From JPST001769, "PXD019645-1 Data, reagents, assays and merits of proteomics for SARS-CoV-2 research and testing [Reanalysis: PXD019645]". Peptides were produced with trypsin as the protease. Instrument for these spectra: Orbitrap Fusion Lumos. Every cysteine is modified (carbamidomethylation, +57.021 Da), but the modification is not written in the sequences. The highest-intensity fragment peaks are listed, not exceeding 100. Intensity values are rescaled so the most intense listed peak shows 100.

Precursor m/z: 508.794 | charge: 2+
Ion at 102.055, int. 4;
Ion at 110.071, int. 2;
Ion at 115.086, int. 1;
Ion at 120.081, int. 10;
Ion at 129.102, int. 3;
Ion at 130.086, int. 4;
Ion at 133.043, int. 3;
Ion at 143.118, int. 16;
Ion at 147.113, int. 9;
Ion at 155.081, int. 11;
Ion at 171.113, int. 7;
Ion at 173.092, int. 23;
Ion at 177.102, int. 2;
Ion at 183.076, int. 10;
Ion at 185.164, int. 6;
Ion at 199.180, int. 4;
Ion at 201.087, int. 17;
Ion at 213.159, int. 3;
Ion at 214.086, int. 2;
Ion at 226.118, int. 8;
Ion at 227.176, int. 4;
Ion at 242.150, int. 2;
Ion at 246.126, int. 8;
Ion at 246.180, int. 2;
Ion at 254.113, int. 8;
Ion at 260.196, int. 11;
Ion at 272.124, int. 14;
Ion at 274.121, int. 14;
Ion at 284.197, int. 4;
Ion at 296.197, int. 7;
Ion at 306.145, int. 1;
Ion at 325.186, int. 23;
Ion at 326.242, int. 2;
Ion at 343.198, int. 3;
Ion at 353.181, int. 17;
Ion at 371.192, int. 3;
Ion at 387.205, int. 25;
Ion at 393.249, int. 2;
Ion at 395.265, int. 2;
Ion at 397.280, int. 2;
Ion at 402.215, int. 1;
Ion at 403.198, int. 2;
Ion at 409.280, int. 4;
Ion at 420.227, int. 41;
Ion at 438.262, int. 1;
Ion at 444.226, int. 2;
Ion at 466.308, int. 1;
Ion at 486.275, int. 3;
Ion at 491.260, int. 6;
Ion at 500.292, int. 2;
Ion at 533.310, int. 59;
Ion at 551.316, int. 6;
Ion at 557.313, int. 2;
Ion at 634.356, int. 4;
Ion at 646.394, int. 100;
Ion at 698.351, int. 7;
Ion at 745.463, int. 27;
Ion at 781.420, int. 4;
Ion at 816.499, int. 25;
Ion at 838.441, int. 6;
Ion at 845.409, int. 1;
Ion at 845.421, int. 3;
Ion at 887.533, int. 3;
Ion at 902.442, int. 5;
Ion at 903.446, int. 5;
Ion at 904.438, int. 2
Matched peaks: 147.113: y1 +K, 260.196: y2 +I, 420.227: y3 +C, 533.310: y4 +I, 646.394: y5 +I, 745.463: y6 +V, 816.499: y7 +A, 887.533: y8 +A, 201.087: b2 +EA, 272.124: b3 +A, 371.192: b4 +V, 129.102: y1-H2O, 130.086: y1-NH3, 402.215: y3-H2O, 403.198: y3-NH3, 183.076: b2-H2O, 254.113: b3-H2O, 353.181: b4-H2O, 102.055: a1, 173.092: a2, 343.198: a4, 143.118: internal AV-CO, 171.113: internal AV, 185.164: internal VI-CO, 199.180: internal II-CO, 213.159: internal VI, 227.176: internal II, 242.150: internal AAV, 246.126: internal IC-CO, 274.121: internal IC, 284.197: internal AVI, 326.242: internal VII, 387.205: internal IIC, 397.280: internal AVII, 486.275: internal VIIC, 500.292: internal IICI, 133.043: C(cam) immonium
Candidate: EAAVIICIK [0.99]
Mods: only the fixed ones
Molecular formula: C45H81N11O13S
Calculated monoisotopic mass: 1015.5736 Da
Matched intensity: 79%
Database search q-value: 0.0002
Residues whose order the peaks leave open: none